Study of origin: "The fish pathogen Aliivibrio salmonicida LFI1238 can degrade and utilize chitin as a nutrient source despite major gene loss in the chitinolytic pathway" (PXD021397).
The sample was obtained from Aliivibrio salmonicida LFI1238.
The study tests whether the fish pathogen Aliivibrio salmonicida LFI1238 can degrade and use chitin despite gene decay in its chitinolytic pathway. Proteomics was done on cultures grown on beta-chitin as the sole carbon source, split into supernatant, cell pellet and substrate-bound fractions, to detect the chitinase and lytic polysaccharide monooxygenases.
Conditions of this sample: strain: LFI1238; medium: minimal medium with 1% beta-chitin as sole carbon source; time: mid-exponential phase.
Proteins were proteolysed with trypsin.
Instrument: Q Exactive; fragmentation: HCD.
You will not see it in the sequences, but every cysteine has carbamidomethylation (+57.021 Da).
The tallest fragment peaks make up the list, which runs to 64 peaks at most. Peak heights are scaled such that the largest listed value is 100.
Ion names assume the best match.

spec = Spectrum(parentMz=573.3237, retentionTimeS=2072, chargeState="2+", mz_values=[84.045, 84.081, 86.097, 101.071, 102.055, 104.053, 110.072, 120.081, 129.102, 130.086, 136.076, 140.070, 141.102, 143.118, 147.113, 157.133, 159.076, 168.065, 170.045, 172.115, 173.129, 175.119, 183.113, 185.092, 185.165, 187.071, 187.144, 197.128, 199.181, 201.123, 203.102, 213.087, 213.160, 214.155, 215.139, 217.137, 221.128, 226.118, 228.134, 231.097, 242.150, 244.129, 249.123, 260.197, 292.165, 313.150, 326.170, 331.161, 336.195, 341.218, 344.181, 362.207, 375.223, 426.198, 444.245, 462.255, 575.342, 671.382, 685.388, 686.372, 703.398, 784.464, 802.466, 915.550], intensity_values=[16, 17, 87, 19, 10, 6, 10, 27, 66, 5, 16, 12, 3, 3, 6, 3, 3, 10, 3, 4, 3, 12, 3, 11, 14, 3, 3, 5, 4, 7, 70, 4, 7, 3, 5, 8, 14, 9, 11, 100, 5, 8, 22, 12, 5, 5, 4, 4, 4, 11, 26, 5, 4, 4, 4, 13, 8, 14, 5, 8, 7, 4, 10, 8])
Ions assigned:
- y2, 260.197
- y3, 375.223
- y4, 462.255
- y5, 575.342
- y6, 703.398
- y7, 802.466
- y8, 915.550
- b2, 231.097
- b3, 344.181
- y4-H2O, 444.245
- y6-H2O, 685.388
- y6-NH3, 686.372
- b2-H2O, 213.087
- b3-H2O, 326.170
- a2, 203.102
- int LS-CO, 173.129
- int LS-H2O, 183.113
- int LV-CO, 185.165
- int LS, 201.123
- int LV, 213.160
- int QL-CO, 214.155
- int VQ, 228.134
- int QL, 242.150
- int DK, 244.129
- int SDK-H2O, 313.150
- int SDK, 331.161
- int LVQ, 341.218
- imm. E-H2O, 84.045
- imm. K-NH3, 84.081
- imm. L/I, 86.097
- imm. Q, 101.071
- imm. E, 102.055
Proposed peptide: TELVQLSDKL (confidence 99%)
Modified residues: none | Intensity explained: 63% | Backbone bonds with an ion: 7 of 9 | Species: Aliivibrio salmonicida | Precursor neutral mass: 1144.633 Da